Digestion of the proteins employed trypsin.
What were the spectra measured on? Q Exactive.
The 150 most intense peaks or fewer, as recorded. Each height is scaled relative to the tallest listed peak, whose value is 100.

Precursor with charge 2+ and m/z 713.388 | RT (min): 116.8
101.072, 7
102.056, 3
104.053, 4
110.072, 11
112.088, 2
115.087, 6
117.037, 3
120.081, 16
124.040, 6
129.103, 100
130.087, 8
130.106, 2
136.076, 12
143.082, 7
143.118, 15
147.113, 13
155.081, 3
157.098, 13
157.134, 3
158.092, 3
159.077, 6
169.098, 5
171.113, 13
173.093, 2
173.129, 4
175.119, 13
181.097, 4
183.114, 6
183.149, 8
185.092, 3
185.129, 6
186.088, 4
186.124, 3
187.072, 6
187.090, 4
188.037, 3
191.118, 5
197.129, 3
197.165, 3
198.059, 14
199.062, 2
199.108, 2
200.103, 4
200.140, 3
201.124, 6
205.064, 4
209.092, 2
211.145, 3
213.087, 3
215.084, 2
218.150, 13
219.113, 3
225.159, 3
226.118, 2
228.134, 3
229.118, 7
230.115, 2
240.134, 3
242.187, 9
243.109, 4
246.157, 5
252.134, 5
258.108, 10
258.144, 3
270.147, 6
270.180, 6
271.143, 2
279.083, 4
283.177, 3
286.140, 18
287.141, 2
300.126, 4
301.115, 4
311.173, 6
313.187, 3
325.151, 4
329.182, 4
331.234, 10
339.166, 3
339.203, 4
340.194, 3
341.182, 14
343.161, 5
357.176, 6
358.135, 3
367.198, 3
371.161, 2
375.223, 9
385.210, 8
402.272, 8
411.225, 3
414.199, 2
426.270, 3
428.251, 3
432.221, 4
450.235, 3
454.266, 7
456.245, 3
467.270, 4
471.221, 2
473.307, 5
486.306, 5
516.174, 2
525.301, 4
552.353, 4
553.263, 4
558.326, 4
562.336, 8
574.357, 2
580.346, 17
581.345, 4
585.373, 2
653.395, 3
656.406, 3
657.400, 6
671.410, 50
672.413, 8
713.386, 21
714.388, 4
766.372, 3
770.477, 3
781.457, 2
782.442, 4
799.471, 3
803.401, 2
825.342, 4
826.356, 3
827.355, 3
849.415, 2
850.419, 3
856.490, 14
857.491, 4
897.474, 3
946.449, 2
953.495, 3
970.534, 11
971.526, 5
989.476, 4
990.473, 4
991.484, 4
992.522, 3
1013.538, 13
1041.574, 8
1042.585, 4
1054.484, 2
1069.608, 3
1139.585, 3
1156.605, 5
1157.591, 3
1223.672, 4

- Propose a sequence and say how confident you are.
  VGLDANGQPTAALAK
Confidence: high

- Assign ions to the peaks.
  imm. Q = 101.072, int. AA-28 = 115.087, a2 = 129.103, y1-17 = 130.087, a2 M+1 = 130.106, int. AA = 143.082, int. GL-28 = 143.118, y1 = 147.113, int. TA-18 = 155.081, b2 = 157.098, int. AL-28 = 157.134, int. AN-28 = 158.092, int. DA-28 = 159.077, int. GL = 171.113, int. TA = 173.093, int. PT-18 = 181.097, int. AL = 185.129, int. AN = 186.088, int. DA = 187.072, int. PT = 199.108, y2-18 = 200.140, y2-17 = 201.124, y2 = 218.150, int. QP = 226.118, int. LD = 229.118, a3 = 242.187, int. ANG = 243.109, int. PTA-18 = 252.134, int. PTA = 270.147, b3 = 270.180, int. GLD = 286.140, int. GLD M+1 = 287.141, int. DAN = 301.115, y3 = 331.234, int. PTAA = 341.182, int. GLDA = 357.176, int. DANG = 358.135, b4-18 = 367.198, b4 = 385.210, y4 = 402.272, int. LDAN = 414.199, a5 = 428.251, int. PTAAL = 454.266, b5 = 456.245, y5 = 473.307, int. PTAALA = 525.301, b6-17 = 553.263, y6 = 574.357, y7-18 = 653.395, y7 = 671.410, y7 M+1 = 672.413, prec^2 = 713.386, y8-18 = 781.457, y8-17 = 782.442, y8 = 799.471, y9 = 856.490, y9 M+1 = 857.491, y10 = 970.534, y11 = 1041.574, y11 M+1 = 1042.585, y12 = 1156.605

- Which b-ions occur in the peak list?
  b2, b3, b4 and b5.

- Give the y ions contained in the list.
  y1, y2, y3, y4, y5, y6, y7, y8, y9, y10, y11 and y12.